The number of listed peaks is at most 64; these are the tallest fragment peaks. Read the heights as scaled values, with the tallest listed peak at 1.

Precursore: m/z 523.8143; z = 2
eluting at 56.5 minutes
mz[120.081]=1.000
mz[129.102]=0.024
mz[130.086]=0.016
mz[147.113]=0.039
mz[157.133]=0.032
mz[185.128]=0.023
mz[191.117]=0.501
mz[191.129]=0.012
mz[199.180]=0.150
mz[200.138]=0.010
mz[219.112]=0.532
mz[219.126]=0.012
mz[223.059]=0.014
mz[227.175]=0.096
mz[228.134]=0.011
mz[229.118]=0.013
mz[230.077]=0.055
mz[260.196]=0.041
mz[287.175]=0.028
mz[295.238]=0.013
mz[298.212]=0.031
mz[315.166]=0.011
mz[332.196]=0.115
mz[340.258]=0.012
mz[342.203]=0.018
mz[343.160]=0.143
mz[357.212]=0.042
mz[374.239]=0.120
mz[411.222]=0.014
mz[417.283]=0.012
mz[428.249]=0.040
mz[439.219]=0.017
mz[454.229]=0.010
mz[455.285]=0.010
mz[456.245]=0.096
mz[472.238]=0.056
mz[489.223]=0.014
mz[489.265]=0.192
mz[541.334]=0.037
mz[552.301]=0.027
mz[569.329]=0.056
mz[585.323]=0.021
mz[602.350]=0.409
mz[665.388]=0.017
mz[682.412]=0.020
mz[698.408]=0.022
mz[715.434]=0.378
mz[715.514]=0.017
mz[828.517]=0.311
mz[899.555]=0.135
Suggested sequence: FALLIDNLK (medium); else FALLLDNLK (very low)
Leucine and isoleucine cannot be told apart here.
Annotated peaks, assuming the first: [(147.113, "y1"), (260.196, "y2"), (374.239, "y3"), (489.265, "y4"), (602.350, "y5"), (715.434, "y6"), (828.517, "y7"), (899.555, "y8"), (219.112, "b2"), (332.196, "b3"), (129.102, "y1-H2O"), (130.086, "y1-NH3"), (357.212, "y3-NH3"), (472.238, "y4-NH3"), (585.323, "y5-NH3"), (698.408, "y6-NH3"), (191.117, "a2"), (157.133, "AL-CO internal"), (185.128, "AL internal"), (199.180, "LL-CO internal"), (200.138, "NL-CO internal"), (227.175, "LL internal"), (228.134, "NL internal"), (229.118, "ID internal"), (230.077, "DN internal"), (298.212, "ALL internal"), (340.258, "LLI internal"), (342.203, "LID internal"), (343.160, "IDN internal"), (455.285, "LLID internal"), (456.245, "LIDN internal"), (120.081, "F immonium")]

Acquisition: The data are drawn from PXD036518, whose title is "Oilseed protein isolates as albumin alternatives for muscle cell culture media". Sample conditions: organism: Brassica napus; material: rapeseed protein isolate; extract: alkaline extraction, acid precipitation, soluble at pH 7.2, ultrafiltration 3 kDa. Digestion of the proteins employed trypsin. Precursors were fragmented using HCD; instrument: Orbitrap Exploris 480.